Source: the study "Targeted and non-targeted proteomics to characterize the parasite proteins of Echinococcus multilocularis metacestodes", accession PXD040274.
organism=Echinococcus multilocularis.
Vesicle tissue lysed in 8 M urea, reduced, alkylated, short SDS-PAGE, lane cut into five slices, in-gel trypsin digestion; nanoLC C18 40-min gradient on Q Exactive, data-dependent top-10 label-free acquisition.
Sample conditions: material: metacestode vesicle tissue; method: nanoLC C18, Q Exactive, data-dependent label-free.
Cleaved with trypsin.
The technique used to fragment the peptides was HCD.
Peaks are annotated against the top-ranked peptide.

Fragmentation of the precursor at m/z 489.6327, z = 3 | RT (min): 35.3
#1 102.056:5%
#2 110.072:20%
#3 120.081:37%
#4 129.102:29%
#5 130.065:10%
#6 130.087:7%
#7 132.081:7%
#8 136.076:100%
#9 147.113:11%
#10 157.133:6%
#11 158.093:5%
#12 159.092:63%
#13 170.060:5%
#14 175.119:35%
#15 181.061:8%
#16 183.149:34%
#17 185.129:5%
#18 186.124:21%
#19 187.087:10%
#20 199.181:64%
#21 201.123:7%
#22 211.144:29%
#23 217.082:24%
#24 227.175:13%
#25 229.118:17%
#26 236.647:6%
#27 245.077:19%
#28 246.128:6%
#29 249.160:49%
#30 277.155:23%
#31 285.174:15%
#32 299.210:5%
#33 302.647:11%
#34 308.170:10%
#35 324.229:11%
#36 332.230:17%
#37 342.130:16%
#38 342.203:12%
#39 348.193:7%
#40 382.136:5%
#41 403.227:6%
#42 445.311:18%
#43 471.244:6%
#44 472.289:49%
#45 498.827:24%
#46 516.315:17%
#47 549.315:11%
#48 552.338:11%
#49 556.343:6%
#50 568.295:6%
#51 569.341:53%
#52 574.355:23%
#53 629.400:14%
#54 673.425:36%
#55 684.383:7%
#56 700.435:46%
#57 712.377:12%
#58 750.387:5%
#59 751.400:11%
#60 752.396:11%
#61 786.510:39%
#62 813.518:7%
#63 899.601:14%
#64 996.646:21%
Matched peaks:
147.11,y1
332.23,y3
445.31,y4
574.36,y5
673.43,y6
786.51,y7
899.60,y8
996.65,y9
498.83,y9^2
227.18,b2
342.20,b3
471.24,b4
568.30,b5
129.10,y1-18
130.09,y1-17
556.34,y5-18
199.18,a2
299.21,IGK internal
324.23,PLL internal
342.13,DEP internal
552.34,PLLVE internal
102.06,immonium E
Proposed peptides:
* LIDEPLLVEIGKK - very strong, 99%
PTMs: none
Chemical formula: C68H119N15O20
Calculated monoisotopic mass: 1465.8756 Da
Precursor mass error: +0.5 ppm
Matched intensity: 32%
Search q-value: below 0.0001
From protein: Aldo keto reductase family 1 member B4 (EmuJ_001163200, A0A068Y0M7)
Residues: 213-225
Taxon: Echinococcus multilocularis
Precursor neutral mass: 1465.876 Da
Order not shown by the fragments: G11-K12
Likely co-fragmented peptide: LGHLGAYWPPSLR (3+, m/z 489.60): y1 175.12, b3 308.17, y4 472.29, b6 549.32, y5 569.34, b7 712.38